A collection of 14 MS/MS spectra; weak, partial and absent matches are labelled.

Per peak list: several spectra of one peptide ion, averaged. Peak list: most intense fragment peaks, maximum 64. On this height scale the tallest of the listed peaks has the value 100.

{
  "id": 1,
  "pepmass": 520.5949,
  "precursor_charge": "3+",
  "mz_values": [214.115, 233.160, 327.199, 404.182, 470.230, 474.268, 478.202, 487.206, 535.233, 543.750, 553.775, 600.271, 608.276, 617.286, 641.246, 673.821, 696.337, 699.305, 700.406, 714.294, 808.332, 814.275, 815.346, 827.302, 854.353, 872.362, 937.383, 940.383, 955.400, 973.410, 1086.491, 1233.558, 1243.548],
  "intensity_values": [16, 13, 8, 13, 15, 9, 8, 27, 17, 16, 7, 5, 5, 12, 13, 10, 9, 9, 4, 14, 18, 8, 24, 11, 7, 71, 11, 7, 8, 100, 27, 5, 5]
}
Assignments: 470.230 [y4], 714.294 [y6 +DE], 815.346 [y7 +T], 872.362 [y8 +G], 973.410 [y9 +T], 487.206 [y9++], 1086.491 [y10 +I], 543.750 [y10++], 1233.558 [y11 +F], 617.286 [y11++], 673.821 [y12++ +I], 214.115 [b2 +NV], 327.199 [b3 +I], 474.268 [b4 +F], 854.353 [y8-H2O], 955.400 [y9-H2O], 478.202 [y9-H2O++], 535.233 [y10-NH3++], 608.276 [y11-H2O++]
Best hit: NVIFITGTDEHGEK
Conf.: confident, 99%
Stretches of unproven order: N1-V2, D9-E10, H11-K14

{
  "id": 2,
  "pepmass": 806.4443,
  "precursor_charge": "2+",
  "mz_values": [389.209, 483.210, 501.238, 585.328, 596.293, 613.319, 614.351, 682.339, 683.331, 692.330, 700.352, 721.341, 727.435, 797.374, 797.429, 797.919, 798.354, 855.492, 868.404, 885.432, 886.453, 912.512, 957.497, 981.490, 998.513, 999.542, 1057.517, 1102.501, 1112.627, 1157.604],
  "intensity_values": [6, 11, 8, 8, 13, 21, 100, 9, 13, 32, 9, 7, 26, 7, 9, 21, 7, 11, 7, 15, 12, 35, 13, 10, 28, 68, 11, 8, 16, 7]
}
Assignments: 614.351 [y6], 727.435 [y7 +I], 855.492 [y8 +Q], 912.512 [y9 +G], 999.542 [y10 +S], 1112.627 [y11 +L], 613.319 [b6], 700.352 [b7 +S], 885.432 [b9 +GQ], 998.513 [b10 +I], 483.210 [b5-NH3], 596.293 [b6-NH3], 682.339 [b7-H2O], 683.331 [b7-NH3], 868.404 [b9-NH3], 981.490 [b10-NH3], 585.328 [a6], 797.429 [precursor-H2O++], 797.919 [precursor-NH3++]
Best hit: LSGNQLSGQIPASLAR
Conf.: probable, 90%
Stretches of unproven order: L1-Q5, P11-R16

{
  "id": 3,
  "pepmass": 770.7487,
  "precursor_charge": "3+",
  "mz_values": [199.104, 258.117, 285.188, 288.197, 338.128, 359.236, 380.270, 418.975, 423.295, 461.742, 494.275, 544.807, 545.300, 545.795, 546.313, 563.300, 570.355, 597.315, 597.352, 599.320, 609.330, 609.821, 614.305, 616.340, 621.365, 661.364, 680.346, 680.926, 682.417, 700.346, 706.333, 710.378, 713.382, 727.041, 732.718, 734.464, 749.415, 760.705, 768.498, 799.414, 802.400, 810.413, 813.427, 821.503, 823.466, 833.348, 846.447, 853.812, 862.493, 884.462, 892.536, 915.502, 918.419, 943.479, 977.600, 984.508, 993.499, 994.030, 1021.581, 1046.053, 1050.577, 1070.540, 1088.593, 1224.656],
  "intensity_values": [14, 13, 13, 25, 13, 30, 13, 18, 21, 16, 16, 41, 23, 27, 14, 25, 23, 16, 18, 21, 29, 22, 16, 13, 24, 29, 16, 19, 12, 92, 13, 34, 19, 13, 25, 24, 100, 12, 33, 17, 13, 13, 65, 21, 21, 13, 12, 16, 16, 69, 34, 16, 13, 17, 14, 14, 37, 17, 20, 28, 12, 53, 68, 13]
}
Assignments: 288.197 [y2 +IR], 700.346 [y6], 813.427 [y7 +I], 884.462 [y8 +A], 1070.540 [y9 +W], 423.295 [b4], 570.355 [b5 +F], 768.498 [b7 +VV], 494.275 [y4-H2O]
Best hit: LPIVFVVEN(deam)N(deam)LWAIGMSHIR
Conf.: confident, 99%
Stretches of unproven order: L1-V4, E8-L11, G15-H18, I19-R20

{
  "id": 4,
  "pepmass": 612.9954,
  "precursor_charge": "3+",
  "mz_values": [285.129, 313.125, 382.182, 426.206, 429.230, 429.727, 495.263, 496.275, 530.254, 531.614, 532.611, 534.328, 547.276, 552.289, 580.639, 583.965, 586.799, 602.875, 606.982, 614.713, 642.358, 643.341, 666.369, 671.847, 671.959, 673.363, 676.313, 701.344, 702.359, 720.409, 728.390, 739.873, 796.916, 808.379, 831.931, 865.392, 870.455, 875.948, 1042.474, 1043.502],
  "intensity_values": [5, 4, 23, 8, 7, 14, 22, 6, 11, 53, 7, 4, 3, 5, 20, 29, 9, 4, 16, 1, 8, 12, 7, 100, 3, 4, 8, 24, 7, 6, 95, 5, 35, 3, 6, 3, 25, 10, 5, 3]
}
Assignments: 547.276 [y5], 701.344 [y7 +PG], 429.230 [y8++ +R], 530.254 [y10++ +SD], 586.799 [y11++ +L], 643.341 [y12++ +L], 671.847 [y13++ +G], 728.390 [y14++ +L], 796.916 [y15++ +H], 531.614 [y15+++], 870.455 [y16++ +F], 580.639 [y16+++], 382.182 [b3 +PFH], 495.263 [b4 +L], 552.289 [b5 +G], 831.931 [b16++], 1042.474 [y10-NH3], 606.982 [precursor-H2O+++], 285.129 [internal FH], 426.206 [internal DRPG], 496.275 [b4 iso1], 702.359 [y7 iso1]
Best hit: PFHLGLLSDRPGGISDR
Conf.: confident, 99%
Stretches of unproven order: S8-D9, P11-G12, G13-D16

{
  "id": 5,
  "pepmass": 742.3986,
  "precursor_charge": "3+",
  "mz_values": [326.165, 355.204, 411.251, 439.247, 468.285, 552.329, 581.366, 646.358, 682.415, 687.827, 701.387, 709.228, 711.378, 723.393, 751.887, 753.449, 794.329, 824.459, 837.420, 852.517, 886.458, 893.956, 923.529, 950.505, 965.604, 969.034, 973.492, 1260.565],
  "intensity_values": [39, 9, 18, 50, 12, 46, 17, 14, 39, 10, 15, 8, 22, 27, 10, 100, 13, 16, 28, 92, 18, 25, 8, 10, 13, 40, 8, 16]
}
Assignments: 355.204 [y3 +AHK], 468.285 [y4 +L], 581.366 [y5 +L], 682.415 [y6 +T], 753.449 [y7 +A], 852.517 [y8 +V], 965.604 [y9 +L], 751.887 [y14++], 837.420 [y16++ +GN], 893.956 [y17++ +I], 950.505 [y18++ +I], 326.165 [b3 +PDL], 439.247 [b4 +I], 552.329 [b5 +I], 723.393 [b7 +GN], 886.458 [b8 +Y], 973.492 [b9 +S], 1260.565 [b12 +DGN(deam)], 411.251 [a4]
Best hit: PDLIIGNYSDGN(deam)LVATLLAHK
Conf.: confident, 99%
Protein's organism: Zea mays
Stretches of unproven order: P1-L3, G6-N7, D10-N12, A19-K21

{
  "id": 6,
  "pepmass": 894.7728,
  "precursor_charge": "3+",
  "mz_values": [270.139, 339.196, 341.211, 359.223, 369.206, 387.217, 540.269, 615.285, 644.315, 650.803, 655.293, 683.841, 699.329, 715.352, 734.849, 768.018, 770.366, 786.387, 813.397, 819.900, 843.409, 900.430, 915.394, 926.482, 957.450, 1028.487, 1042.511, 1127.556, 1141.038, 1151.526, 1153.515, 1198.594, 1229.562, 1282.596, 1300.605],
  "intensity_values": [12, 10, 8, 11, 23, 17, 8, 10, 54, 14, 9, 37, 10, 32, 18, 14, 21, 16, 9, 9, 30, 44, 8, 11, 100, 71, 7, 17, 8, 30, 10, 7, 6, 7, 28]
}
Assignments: 644.315 [y6], 715.352 [y7 +A], 786.387 [y8 +A], 843.409 [y9 +G], 900.430 [y10 +G], 957.450 [y11 +G], 1028.487 [y12 +A], 1127.556 [y13 +V], 1198.594 [y14 +A], 683.841 [y16++ +PA], 387.217 [b4], 813.397 [b10], 926.482 [b11 +I], 270.139 [b3-H2O], 369.206 [b4-H2O], 359.223 [a4], 339.196 [internal PAAV]
Best hit: LSSVPSGGGAIDM(ox)GAPAAVAGGGAAPAEEAK
Conf.: probable, 85%
Protein's organism: Zea mays
Stretches of unproven order: L1-V4, P5-A10, D12-A15, P16-A17, P26-K31

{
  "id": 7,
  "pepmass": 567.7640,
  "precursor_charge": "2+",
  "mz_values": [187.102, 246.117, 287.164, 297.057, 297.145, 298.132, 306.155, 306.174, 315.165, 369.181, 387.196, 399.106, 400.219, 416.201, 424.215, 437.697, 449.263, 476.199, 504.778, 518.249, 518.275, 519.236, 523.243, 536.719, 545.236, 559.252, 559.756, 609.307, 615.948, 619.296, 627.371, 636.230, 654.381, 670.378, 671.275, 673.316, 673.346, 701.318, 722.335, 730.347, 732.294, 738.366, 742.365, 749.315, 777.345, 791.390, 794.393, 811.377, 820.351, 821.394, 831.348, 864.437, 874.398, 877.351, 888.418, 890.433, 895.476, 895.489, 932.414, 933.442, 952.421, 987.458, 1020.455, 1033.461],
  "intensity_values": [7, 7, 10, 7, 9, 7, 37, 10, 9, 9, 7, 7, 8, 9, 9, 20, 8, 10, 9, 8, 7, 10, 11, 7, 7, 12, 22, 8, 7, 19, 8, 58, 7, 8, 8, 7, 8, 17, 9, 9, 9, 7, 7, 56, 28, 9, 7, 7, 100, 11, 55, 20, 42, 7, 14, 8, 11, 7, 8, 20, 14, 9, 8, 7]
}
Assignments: 476.199 [y4], 636.230 [y5 +C(cam)], 749.315 [y6 +I], 820.351 [y7 +A], 933.442 [y8 +L], 1020.455 [y9 +S], 315.165 [b3 +NSL], 732.294 [y6-NH3], 297.145 [b3-H2O], 298.132 [b3-NH3], 369.181 [b4-NH3], 287.164 [a3], 559.252 [precursor-NH3++]
Best hit: NSLAIC(cam)EDGR
Conf.: confident, 99%
Stretches of unproven order: E7-R10

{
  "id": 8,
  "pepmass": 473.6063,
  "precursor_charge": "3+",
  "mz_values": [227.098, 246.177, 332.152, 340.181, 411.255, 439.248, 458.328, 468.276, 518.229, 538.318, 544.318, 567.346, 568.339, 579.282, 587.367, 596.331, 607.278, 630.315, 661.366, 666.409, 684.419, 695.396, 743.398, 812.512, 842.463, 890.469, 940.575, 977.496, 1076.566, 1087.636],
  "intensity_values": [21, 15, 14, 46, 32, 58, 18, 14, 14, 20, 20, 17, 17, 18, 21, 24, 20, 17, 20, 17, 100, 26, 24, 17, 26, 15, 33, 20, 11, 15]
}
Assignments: 246.177 [y2 +VK], 458.328 [y4 +LV], 587.367 [y5 +E], 684.419 [y6 +P], 812.512 [y7 +K], 940.575 [y9 +GA], 1087.636 [y10 +F], 544.318 [y10++], 661.366 [y12++ +SF], 332.152 [b3 +PSF], 607.278 [b6 +FGA], 666.409 [y6-H2O], 518.229 [b5-H2O], 579.282 [a6], 227.098 [internal PE], 340.181 [internal PEL], 439.248 [internal PELV], 468.276 [internal KPEL], 538.318 [internal PELVV]
Best hit: PSFFGAKPELVVK
Conf.: confident, 99%
Stretches of unproven order: S2-F3, G5-A6, L10-V11, V12-K13

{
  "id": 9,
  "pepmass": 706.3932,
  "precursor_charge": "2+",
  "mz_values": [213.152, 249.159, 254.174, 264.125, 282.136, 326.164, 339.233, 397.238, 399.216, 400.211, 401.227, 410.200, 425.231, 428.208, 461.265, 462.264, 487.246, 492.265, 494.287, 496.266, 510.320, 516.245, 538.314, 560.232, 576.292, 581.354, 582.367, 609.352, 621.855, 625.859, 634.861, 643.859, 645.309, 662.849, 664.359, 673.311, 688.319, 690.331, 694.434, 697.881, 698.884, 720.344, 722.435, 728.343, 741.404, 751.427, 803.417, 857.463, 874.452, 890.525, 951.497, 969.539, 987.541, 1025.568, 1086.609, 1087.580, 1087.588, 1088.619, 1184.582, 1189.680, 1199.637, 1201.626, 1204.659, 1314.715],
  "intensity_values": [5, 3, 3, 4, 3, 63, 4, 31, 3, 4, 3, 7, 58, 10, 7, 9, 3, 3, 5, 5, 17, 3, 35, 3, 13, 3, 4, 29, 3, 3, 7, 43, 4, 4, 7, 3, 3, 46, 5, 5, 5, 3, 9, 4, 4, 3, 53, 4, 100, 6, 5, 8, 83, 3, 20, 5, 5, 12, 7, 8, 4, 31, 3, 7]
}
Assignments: 461.265 [y5], 576.292 [y6 +D], 690.331 [y7 +N], 803.417 [y8 +I], 874.452 [y9 +A], 987.541 [y10 +I], 1086.609 [y11 +V], 1201.626 [y12 +D], 1314.715 [y13 +L], 326.164 [b3 +PLD], 425.231 [b4 +V], 538.314 [b5 +I], 609.352 [b6 +A], 722.435 [b7 +I], 951.497 [b9 +ND], 673.311 [y7-NH3], 969.539 [y10-H2O], 1184.582 [y12-NH3], 397.238 [a4], 510.320 [a5], 581.354 [a6], 694.434 [a7], 697.881 [precursor-NH3++], 399.216 [internal DVIA]
Best hit: PLDVIAINDTGGVK
Conf.: confident, 99%
Protein's organism: Zea mays
Stretches of unproven order: T10-K14

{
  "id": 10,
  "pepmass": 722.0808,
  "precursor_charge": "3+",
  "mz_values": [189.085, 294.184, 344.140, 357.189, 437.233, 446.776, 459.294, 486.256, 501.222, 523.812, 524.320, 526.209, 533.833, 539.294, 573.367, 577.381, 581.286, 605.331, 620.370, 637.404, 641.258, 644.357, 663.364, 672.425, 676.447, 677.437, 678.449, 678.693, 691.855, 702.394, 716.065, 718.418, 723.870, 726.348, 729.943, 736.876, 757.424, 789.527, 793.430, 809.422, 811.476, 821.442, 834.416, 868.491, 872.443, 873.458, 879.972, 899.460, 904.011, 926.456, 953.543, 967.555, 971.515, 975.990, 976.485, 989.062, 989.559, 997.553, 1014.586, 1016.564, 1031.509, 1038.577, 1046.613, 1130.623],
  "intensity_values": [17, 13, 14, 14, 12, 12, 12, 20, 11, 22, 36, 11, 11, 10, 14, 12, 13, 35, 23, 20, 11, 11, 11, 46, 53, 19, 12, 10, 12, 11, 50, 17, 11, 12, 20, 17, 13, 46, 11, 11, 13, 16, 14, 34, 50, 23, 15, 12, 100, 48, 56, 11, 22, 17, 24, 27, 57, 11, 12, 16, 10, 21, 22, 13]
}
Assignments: 294.184 [y2 +FK], 620.370 [y6], 757.424 [y7 +H], 872.443 [y8 +N(deam)], 971.515 [y9 +V], 486.256 [y9++], 899.460 [y16++], 577.381 [b5], 676.447 [b6 +V], 789.527 [b7 +L], 459.294 [b8++ +Q], 1046.613 [b9 +E], 523.812 [b9++], 821.442 [b15-NH3++], 716.065 [precursor-H2O+++], 873.458 [y8 iso1]
Best hit: LRPPLVLQEFVN(deam)HGGVIFK
Conf.: confident, 99%
Protein's organism: Zea mays
Stretches of unproven order: L1-P3, P4-L5, G14-I17, F18-K19

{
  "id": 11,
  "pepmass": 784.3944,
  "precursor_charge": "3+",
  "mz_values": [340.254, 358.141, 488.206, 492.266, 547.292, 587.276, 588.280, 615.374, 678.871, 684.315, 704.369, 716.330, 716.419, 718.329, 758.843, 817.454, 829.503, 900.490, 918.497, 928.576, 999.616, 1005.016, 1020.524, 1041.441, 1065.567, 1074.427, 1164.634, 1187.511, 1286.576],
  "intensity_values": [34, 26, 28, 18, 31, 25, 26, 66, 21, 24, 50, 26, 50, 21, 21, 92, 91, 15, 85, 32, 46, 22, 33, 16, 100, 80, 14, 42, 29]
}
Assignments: 704.369 [y6], 817.454 [y7 +L], 918.497 [y8 +T], 1065.567 [y9 +F], 1164.634 [y10 +V], 488.206 [b4], 587.276 [b5 +V], 1074.427 [b9], 1187.511 [b10 +L], 1286.576 [b11 +V], 900.490 [y8-H2O]
Best hit: LMNEVENEDLVFTLETIVDK
Conf.: probable, 90%
Stretches of unproven order: L1-E4, E6-D9, E15-K20

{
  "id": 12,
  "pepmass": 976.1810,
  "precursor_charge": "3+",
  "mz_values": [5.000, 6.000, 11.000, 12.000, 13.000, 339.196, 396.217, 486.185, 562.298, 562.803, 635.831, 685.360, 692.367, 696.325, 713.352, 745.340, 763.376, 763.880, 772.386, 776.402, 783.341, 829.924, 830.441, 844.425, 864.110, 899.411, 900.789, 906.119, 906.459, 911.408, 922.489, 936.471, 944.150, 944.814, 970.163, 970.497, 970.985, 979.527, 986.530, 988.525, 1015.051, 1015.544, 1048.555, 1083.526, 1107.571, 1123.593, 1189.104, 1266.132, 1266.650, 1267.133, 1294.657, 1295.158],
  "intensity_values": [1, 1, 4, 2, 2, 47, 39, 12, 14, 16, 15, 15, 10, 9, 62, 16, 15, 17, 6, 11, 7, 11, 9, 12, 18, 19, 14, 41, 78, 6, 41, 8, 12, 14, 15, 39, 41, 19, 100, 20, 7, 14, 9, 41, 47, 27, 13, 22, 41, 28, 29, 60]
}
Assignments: 776.402 [y7], 986.530 [y9 +PL], 1123.593 [y10 +H], 562.298 [y10++], 635.831 [y11++ +F], 692.367 [y12++ +L], 922.489 [y16++], 1107.571 [y20++], 1189.104 [y21++ +Y], 1266.132 [y23++ +PG], 1294.657 [y24++ +G], 906.119 [y25+++ +Q], 339.196 [b3 +PLQ], 396.217 [b4 +G], 713.352 [b7 +PGY], 899.411 [b9 +GE], 1083.526 [b11 +AL], 970.985 [b18++], 696.325 [b7-NH3], 685.360 [a7], 970.163 [precursor-H2O+++], 970.497 [precursor-NH3+++], 562.803 [y10++ iso1], 906.459 [y25+++ iso1], 1266.650 [y23++ iso1], 1267.133 [y23++ iso2], 1295.158 [y24++ iso1]
Best hit: PLQGPGYGEALPYTVLFHPLTGLC(cam)AVR
Conf.: probable, 90%
Stretches of unproven order: P1-L2, P5-G6, G8-E9, A10-L11, P12-V15, P19-L20, T21-R27

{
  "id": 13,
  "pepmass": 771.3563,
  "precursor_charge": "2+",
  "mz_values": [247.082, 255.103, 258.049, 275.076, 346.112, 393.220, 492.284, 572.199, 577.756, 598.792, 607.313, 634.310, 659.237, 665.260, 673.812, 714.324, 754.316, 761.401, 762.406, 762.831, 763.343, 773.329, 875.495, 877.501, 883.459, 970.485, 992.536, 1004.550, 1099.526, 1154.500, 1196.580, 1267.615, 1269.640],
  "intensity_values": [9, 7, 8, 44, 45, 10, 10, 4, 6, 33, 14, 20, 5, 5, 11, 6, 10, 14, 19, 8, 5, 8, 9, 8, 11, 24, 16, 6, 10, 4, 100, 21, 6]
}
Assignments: 393.220 [y3 +AFR], 492.284 [y4 +V], 607.313 [y5 +D], 883.459 [y7 +IY], 970.485 [y8 +S], 1099.526 [y9 +E], 1196.580 [y10 +P], 598.792 [y10++], 1267.615 [y11 +A], 634.310 [y11++], 714.324 [y12++ +C(cam)], 275.076 [b2 +NC(cam)], 346.112 [b3 +A], 572.199 [b5 +PE], 659.237 [b6 +S], 258.049 [b2-NH3], 754.316 [b7-H2O], 247.082 [a2], 762.831 [precursor-NH3++], 763.343 [precursor-NH3++ iso1]
Best hit: NC(cam)APESIYDVAFR
Conf.: confident, 99%
Stretches of unproven order: I7-Y8, A11-R13

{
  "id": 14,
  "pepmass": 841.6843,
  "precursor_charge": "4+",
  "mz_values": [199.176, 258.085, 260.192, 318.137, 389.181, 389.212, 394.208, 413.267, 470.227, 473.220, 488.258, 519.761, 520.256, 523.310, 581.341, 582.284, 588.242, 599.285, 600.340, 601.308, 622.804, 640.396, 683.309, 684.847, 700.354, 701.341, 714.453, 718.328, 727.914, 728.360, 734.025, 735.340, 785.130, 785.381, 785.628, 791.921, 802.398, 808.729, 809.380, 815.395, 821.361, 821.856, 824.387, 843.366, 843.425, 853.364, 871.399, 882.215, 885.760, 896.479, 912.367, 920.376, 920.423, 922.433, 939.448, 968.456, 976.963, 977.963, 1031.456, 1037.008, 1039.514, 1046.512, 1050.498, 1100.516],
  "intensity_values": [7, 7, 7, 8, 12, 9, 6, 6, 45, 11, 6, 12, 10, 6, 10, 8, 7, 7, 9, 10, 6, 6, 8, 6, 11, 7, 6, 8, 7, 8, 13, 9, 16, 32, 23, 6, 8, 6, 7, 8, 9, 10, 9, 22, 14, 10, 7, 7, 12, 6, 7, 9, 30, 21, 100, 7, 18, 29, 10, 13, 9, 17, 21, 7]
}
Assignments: 728.360 [y6], 939.448 [y8 +PN], 470.227 [y8++], 519.761 [y9++ +V], 582.284 [y15+++], 1046.512 [y28+++], 785.130 [y28++++], 896.479 [b8], 1039.514 [b28+++], 824.387 [y7-H2O], 922.433 [y8-NH3], 199.176 [a2], 599.285 [internal PC(cam)LLD], 520.256 [y9++ iso1], 785.381 [y28++++ iso1], 785.628 [y28++++ iso2]
Best hit: LLPC(cam)LLDASTQNGVHFDLALFVPNQSQHTK
Conf.: possible, 60%

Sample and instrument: Sample organism: Zea mays. The method of fragmentation was CID.